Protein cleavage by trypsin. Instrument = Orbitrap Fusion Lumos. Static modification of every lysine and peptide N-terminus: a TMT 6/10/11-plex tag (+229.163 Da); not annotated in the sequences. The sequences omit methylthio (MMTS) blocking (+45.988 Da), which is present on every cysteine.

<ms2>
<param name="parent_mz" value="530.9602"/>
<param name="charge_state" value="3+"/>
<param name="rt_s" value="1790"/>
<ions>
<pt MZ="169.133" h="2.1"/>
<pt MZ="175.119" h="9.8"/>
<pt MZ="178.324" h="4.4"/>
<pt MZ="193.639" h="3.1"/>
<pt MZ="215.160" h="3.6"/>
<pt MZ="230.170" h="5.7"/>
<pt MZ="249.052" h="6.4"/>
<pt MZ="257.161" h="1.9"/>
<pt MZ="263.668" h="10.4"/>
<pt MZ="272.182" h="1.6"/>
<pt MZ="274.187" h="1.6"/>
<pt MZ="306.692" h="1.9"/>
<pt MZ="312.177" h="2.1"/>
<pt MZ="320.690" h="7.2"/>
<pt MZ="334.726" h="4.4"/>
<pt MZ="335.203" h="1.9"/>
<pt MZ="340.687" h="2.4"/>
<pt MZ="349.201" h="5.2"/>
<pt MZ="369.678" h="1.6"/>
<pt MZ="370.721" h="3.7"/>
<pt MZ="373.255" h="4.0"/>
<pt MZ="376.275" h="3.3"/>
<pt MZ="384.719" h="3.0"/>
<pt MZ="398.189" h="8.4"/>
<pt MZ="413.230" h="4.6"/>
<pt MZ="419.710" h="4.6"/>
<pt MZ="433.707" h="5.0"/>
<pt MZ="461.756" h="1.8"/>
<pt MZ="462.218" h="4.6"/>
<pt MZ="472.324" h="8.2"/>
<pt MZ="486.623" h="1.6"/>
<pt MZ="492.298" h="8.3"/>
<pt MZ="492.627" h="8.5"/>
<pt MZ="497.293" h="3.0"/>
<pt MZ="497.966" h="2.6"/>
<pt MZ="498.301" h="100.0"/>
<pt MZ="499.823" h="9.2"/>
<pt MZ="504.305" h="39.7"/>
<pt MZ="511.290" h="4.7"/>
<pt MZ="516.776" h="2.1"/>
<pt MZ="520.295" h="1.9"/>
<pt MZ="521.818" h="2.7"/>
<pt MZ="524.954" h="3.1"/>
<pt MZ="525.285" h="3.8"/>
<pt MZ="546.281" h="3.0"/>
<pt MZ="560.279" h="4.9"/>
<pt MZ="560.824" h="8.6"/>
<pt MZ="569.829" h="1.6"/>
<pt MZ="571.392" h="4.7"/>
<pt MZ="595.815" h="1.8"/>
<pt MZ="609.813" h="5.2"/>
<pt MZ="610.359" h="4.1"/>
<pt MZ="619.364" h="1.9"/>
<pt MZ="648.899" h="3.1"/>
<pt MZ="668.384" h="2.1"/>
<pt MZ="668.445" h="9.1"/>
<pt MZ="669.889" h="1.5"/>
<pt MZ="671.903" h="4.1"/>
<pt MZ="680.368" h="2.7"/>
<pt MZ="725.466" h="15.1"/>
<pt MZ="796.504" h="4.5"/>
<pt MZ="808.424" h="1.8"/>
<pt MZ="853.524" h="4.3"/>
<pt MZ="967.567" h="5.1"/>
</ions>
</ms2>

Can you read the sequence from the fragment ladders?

The precursor is at m/z 530.9602, its charge is 3+, and its neutral mass is 1589.859 Da.

The y series goes from the C-terminus, and its starting value is water plus a proton (19.018):
y1 175.119: +156.101 = R
y2 274.187: +99.068 = V
y3 373.255: +99.068 = V
y4 472.324: +99.069 = V
y5 571.392: +99.068 = V
y6 668.445: +97.053 = P
y7 725.466: +57.021 = G
y8 796.504: +71.038 = A
y9 853.524: +57.020 = G
y10 967.567: +114.043 = N
Going from the last y ion to the whole peptide (MH+): 623.30 = a gap, not read here

Together the steps give [gap 623.30]NGAGPVVVVR, with each open stretch written as its mass.

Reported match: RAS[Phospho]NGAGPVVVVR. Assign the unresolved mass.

623.30: [TMT6plex]-RAS[Phospho], 623.300 by calculation
Peptide mass: 1589.861 Da (calculated).

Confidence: 0.99
Peak labels:
175.119 y1
193.639 b1^2
230.170 cleaved tag
257.161 y2-NH3
263.668 b3-H3PO4^2
274.187 y2
320.690 b4-H3PO4^2
334.726 y6^2
349.201 b5-H3PO4^2
369.678 b4^2
373.255 y3
384.719 b6-H3PO4^2
398.189 b5^2
413.230 b7-H3PO4^2
433.707 b6^2
461.756 b8-H3PO4^2
462.218 b7^2
472.324 y4
498.301 p-H3PO4^3
511.290 b9-H3PO4^2
524.954 p-H2O^3
525.285 p-NH3^3
560.279 b9^2
560.824 b10-H3PO4^2
571.392 y5
609.813 b10^2
610.359 b11-H3PO4^2
668.445 y6
725.466 y7
796.504 y8
853.524 y9
967.567 y10